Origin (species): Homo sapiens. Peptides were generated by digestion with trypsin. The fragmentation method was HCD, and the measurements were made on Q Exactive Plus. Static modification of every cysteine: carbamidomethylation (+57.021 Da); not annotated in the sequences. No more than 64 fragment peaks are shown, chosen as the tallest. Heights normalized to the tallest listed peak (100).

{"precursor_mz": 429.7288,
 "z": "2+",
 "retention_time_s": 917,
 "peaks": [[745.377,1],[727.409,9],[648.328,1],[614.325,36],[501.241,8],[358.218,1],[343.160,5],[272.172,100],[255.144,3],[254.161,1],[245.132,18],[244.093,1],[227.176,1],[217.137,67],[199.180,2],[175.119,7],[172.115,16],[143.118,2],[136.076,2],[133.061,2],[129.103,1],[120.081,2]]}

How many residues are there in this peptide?
Peptide length = 7 residues.

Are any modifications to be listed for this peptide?
Negative.

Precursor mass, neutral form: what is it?
Taking the proton mass 1.00728 off the m/z and then multiplying by 2 gives 857.443 Da.

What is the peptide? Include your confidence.
MIINDPR (0.99)

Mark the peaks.
y1 (175.119); int. II-28 (199.180); a2 (217.137); int. II (227.176); b2 (245.132); y2-18 (254.161); y2-17 (255.144); y2 (272.172); int. IND (343.160); b3 (358.218); y4 (501.241); y5 (614.325); y6 (727.409)

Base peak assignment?
m/z 272.172 is labelled y2, which refers to the last 2 residues (PR), charge 1+.

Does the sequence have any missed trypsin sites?
Zero.

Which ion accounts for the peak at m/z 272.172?
m/z 272.172 is identified as y2, representing the last 2 residues (PR), charge 1+.